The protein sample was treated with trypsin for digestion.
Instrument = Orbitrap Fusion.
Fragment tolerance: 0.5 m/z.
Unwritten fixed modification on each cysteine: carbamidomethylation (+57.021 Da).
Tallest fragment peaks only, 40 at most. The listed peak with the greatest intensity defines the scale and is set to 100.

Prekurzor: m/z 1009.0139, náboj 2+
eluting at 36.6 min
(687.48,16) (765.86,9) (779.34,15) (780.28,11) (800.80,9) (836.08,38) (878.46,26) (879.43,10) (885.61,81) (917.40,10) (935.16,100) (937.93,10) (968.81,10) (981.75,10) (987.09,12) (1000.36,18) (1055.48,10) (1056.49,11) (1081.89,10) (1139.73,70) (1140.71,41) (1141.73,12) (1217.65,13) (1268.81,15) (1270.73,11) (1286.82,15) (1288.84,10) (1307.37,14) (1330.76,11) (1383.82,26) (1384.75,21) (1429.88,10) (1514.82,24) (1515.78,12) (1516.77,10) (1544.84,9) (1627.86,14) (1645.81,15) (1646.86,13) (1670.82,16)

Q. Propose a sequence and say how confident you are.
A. {"FIEIMDEPLEIVDTPGAK": "99%"}

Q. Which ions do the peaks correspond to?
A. 687.48 y7 | 878.46 b7 | 879.43 b7 M+1 | 1000.36 parent-H2O(2+) | 1139.73 y11 | 1140.71 y11 M+1 | 1217.65 b10 | 1268.81 y12 | 1330.76 b11 | 1383.82 y13 | 1384.75 y13 M+1 | 1429.88 b12 | 1514.82 y14 | 1515.78 y14 M+1 | 1544.84 b13 | 1627.86 y15 | 1645.81 b14 | 1646.86 b14 M+1

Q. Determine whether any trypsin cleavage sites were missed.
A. No missed sites.

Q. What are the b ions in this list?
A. b7, b10, b11, b12, b13 and b14.